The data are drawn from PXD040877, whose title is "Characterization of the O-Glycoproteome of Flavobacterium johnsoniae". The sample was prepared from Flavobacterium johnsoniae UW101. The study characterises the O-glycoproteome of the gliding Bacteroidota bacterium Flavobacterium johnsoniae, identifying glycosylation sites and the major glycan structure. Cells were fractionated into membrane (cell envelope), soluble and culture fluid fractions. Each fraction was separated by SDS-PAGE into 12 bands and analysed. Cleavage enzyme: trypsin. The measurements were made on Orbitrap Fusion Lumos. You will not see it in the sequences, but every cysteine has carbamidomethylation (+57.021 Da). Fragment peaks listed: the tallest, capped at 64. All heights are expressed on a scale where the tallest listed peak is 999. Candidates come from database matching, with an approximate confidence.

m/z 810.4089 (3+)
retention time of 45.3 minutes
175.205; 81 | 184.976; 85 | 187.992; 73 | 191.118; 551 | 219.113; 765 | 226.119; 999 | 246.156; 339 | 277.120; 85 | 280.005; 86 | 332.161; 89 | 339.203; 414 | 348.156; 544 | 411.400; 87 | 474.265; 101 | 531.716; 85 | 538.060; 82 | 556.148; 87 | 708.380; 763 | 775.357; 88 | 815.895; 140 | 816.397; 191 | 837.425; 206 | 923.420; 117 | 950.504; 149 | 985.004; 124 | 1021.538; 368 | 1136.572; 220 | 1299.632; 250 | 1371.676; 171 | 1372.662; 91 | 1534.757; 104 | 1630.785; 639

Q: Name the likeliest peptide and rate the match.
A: AFELPQLPYAYDALEPHIDAR (99%)

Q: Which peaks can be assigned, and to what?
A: 191.118 a2; 219.113 b2; 226.119 internal-PQ; 246.156 y2; 277.120 internal-FE; 332.161 internal-PYA; 339.203 internal-LPQ; 348.156 b3; 474.265 y4; 708.380 y6; 815.895 y14++; 816.397 y14++ isotope; 837.425 y7; 950.504 y8; 985.004 y17++; 1021.538 y9; 1136.572 y10; 1299.632 y11; 1630.785 y14

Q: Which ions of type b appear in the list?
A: b2 and b3.

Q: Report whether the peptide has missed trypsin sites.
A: The peptide contains none.